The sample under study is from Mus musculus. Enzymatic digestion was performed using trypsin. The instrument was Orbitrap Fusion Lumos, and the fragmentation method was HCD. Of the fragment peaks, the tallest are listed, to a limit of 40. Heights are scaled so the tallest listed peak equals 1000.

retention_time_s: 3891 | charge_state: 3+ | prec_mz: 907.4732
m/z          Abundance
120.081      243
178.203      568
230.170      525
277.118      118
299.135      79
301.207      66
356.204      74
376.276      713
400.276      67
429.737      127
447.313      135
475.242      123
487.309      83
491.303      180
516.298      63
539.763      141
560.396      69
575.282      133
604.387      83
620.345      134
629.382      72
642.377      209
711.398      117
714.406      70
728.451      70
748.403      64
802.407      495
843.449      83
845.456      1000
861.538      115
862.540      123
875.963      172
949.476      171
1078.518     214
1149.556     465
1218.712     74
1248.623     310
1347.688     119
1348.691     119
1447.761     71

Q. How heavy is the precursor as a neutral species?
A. Using (m/z − 1.00728) × 3, the mass is 2719.398 Da.

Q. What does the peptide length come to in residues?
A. It has 20 residues.

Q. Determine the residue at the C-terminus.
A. K, that is, lysine.

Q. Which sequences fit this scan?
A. [TMT6plex]-INNAC[Carbamidomethyl]FEAVVVTNTIPQEDK[TMT6plex] - strong, 90%

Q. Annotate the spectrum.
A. {"120.08": "immonium F", "230.17": "cleaved tag", "277.12": "int FE", "376.28": "y1", "491.30": "y2", "620.35": "y3", "642.38": "b4", "748.40": "y4", "802.41": "b5", "845.46": "y5", "949.48": "b6", "1078.52": "b7", "1149.56": "b8", "1248.62": "b9", "1347.69": "b10", "1348.69": "b10 isotope"}

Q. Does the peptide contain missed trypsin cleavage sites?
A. None.